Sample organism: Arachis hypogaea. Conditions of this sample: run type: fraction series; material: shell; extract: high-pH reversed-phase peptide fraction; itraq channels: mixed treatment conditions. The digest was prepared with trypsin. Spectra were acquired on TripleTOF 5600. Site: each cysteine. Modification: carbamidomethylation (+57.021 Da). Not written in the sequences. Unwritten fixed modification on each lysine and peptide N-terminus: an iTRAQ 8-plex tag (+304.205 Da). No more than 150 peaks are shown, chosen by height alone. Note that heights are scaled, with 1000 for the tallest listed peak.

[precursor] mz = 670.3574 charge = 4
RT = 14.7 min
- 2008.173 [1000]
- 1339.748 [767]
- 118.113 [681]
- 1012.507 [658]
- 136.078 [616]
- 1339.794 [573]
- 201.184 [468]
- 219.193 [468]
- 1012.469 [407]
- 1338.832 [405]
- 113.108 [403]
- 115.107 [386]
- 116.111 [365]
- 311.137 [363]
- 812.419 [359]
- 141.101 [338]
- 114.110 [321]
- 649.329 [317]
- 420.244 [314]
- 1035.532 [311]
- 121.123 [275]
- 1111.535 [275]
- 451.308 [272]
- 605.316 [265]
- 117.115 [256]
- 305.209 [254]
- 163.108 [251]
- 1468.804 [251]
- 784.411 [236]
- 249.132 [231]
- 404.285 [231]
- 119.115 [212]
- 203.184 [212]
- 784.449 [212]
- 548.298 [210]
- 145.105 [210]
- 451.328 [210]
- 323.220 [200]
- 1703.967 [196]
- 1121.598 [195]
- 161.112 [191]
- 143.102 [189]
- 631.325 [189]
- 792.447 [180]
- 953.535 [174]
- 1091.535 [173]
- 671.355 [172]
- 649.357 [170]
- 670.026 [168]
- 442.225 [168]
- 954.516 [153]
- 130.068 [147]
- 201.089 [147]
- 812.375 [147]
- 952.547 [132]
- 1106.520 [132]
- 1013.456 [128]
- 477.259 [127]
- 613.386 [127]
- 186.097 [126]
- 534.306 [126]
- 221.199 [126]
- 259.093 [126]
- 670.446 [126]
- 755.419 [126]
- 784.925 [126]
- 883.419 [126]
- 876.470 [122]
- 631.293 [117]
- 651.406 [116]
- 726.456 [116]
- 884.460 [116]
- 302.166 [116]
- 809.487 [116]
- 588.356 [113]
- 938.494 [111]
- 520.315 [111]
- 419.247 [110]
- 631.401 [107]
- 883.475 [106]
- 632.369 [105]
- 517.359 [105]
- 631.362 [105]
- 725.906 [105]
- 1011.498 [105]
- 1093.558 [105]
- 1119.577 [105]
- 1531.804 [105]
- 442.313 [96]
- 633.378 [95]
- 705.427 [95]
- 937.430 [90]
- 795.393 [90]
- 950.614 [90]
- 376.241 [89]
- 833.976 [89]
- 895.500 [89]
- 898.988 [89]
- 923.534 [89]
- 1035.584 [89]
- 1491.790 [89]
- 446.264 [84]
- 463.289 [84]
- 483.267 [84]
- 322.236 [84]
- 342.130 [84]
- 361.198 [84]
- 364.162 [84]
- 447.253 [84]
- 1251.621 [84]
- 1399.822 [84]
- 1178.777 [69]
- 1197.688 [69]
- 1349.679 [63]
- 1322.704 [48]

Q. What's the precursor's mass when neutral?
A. 2677.400 Da, found by subtracting 1.00728 from the m/z and multiplying the difference by 4.

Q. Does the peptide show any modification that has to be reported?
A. No, nothing to report.

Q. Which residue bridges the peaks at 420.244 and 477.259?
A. The observed gap, 57.015, agrees with the residue mass of glycine (G), 57.021.

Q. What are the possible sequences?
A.
* DGATYAEVVEPEDDKK - secure, 99%

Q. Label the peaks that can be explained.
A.
mz,ion
442.313,y_2++
1339.748,y_6+
447.253,y_6+++
1468.804,y_7+
784.449,y_8++
833.976,y_9++
420.244,b_1+
477.259,b_2+
548.298,b_3+
649.357,b_4+
812.419,b_5+
1012.507,b_7+
1111.535,b_8+
725.906,y_7-H2O++
1121.598,y_15-NH3++
631.325,b_4-H2O+
1093.558,b_8-H2O+
784.411,a_5+
342.130,internal-PED
136.078,Y immonium
113.108,reporter ion
114.110,reporter ion
115.107,reporter ion
116.111,reporter ion
117.115,reporter ion
118.113,reporter ion
119.115,reporter ion
121.123,reporter ion

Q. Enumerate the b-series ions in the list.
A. b1, b2, b3, b4, b5, b7 and b8.

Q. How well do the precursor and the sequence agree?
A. theoretical_mz=670.3626; error=-7.8 ppm.

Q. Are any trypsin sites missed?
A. The number of missed sites is 1: after K15.